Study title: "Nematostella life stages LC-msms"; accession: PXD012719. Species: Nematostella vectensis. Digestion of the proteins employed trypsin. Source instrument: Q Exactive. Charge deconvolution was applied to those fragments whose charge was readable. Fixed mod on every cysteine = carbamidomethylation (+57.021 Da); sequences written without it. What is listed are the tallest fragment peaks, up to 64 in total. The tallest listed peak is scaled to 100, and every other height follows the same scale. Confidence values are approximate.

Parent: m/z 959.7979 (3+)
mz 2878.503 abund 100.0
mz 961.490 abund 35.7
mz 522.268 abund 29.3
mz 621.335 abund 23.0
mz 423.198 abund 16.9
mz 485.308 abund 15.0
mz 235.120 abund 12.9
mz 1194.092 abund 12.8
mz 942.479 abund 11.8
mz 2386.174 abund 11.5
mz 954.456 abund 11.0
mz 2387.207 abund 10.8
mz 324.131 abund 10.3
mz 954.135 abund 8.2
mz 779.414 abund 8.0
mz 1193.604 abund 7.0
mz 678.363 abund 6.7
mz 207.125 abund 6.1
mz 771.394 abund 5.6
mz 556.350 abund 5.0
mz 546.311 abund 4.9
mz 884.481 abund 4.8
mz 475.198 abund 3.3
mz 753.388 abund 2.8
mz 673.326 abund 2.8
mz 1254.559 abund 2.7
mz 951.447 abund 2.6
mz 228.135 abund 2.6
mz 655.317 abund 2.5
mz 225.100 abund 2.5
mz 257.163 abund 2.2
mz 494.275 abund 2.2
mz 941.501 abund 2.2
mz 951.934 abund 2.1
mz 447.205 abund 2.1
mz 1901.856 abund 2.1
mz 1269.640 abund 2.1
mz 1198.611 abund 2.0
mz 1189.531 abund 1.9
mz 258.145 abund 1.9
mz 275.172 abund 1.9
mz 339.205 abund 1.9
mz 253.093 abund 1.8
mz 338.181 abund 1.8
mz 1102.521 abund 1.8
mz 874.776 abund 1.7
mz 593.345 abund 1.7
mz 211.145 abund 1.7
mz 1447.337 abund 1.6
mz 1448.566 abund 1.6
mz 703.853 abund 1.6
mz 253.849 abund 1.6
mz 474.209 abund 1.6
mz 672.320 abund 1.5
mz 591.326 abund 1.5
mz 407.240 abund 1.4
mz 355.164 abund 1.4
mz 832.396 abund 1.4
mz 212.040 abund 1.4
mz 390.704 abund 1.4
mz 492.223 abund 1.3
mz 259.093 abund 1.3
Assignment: QEPHPPAVNDADLSHAQEQQEAPLQK
Estimated probability: 90%
Molecular formula: C122H189N37O44
Theoretical neutral mass: 2876.3689 Da
Intensity explained: 19%
Bond coverage: 10 of 25
Protein match: Uncharacterized protein (NEMVEDRAFT_v1g248893, A7TCV6)
Protein positions: 139-164
Organism: Nematostella vectensis
Observed mass: 2876.372 Da
Order not fixed by the main ion series: Q1-P3, P5-N9, D10-S14, Q17-E18, Q19-E21, P23-L24, Q25-K26
Annotation:
ion	m/z
y2-H2O	257.163
y2-NH3	258.145
y2	275.172
b3	355.164
b4-H2O	474.209
b4-NH3	475.198
y4	485.308
b4	492.223
y5	556.350
y12++	703.853
y8	941.501
parent-NH3+++	954.135
y17++	954.456
y22++	1193.604
y10	1198.611
b12-NH3	1254.559
y11	1269.640
y22	2386.174